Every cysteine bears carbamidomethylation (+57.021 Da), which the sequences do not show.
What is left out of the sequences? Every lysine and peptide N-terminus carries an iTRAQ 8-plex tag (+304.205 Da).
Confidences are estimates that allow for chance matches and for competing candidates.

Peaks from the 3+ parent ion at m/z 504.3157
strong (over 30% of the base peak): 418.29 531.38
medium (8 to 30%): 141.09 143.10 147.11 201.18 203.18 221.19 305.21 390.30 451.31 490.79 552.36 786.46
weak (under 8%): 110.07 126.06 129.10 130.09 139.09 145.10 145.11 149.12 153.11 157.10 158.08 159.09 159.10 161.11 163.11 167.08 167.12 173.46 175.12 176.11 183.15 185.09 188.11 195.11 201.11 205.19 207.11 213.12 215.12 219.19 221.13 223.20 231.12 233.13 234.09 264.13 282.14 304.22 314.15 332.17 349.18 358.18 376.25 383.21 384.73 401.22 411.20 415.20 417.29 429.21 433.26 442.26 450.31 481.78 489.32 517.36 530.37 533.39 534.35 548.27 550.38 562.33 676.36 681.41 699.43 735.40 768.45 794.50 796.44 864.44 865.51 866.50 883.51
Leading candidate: LIPPSFTK [50%]; alternatively IIPPSFTK [50%]
Observed mass: 1509.925 Da
Assigned peaks, taking the likeliest candidate:
418.29  b1
531.38  b2
451.31  y1
552.36  y2
390.30  a1
786.46  y4
490.79  y6²⁺
883.51  y5
699.43  y3
157.10  PS-CO internal
282.14  PPS internal
185.09  PS internal
195.11  PP internal
442.26  y5²⁺
264.13  PPS-H2O internal
768.45  y4-H2O
865.51  y5-H2O
481.78  y6-H2O²⁺
167.08  PS-H2O internal
384.73  y4-H2O²⁺
167.12  PP-CO internal
429.21  PPSF internal
794.50  b5-H2O
534.35  y2-H2O
433.26  y5-H2O²⁺
681.41  y3-H2O
866.50  y5-NH3

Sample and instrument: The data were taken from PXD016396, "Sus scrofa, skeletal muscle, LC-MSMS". Sample source (organism): Sus scrofa domesticus. Sample details: run type: fraction series; strain: Duroc x Landrace x Large White crossbred; material: longissimus dorsi skeletal muscle; multiplexed diets: control (1.31% lysine), lysine deficiency (0.83% lysine), lysine rescue, pooled reference; fraction: 10. Proteolytic enzyme: trypsin. The spectra come from Orbitrap Fusion, and fragmentation was by HCD.